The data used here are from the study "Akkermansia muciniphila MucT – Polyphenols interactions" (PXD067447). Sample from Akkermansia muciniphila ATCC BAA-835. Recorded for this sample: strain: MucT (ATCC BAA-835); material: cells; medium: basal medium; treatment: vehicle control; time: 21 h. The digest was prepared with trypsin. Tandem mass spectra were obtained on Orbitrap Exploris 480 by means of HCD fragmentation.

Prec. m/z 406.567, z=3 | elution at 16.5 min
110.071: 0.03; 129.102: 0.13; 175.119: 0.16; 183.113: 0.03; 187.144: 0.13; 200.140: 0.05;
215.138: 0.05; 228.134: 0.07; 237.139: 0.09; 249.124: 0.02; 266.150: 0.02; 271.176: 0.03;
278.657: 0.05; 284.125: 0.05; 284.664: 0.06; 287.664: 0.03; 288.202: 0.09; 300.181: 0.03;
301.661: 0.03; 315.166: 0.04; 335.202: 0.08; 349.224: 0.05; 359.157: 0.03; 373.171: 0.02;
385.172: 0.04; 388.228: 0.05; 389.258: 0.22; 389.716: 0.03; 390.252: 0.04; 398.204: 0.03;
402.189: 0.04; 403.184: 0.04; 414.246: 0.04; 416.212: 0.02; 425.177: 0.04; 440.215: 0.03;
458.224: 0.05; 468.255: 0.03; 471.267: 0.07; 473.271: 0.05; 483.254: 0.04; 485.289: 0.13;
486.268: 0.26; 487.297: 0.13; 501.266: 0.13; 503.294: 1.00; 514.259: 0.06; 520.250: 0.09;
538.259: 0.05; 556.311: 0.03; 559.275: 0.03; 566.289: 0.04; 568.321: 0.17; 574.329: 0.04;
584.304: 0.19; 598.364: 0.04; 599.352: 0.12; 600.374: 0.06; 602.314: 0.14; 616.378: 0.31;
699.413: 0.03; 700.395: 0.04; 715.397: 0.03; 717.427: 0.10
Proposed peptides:
#1 AKDSVTLNTLR [98%]
Chemical formula: C51H92N16O18
Calculated mass: 1216.6776 Da
Share of listed intensity explained: 59%
Backbone bonds with an ion: 7 of 10
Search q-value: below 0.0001
Observed mass: 1216.679 Da
Order not shown by the fragments: A1-K2, S4-V5, N8-T9
Fragment annotation:
| m/z | ion |
|---|---|
| 175.119 | y1 |
| 183.113 | b2-NH3 |
| 187.144 | internal TL-CO |
| 200.140 | b2 |
| 215.138 | internal TL |
| 228.134 | internal LN |
| 271.176 | y2-NH3 |
| 288.202 | y2 |
| 300.181 | y5-NH3++ |
| 301.661 | b6++ |
| 315.166 | b3 |
| 385.172 | b4-NH3 |
| 403.184 | internal DSVT |
| 473.271 | a5 |
| 483.254 | b5-H2O |
| 486.268 | y4-NH3 |
| 501.266 | b5 |
| 503.294 | y4 |
| 584.304 | b6-H2O |
| 598.364 | y5-H2O |
| 599.352 | y5-NH3 |
| 602.314 | b6 |
| 616.378 | y5 |
| 699.413 | y6-H2O |
| 700.395 | y6-NH3 |
| 715.397 | b7 |
| 717.427 | y6 |
Apparently also in the isolation window: HEASILPGPAAR (3+), giving y4 414.246, b4 425.177, y5 471.267, b5 538.259, y6 568.321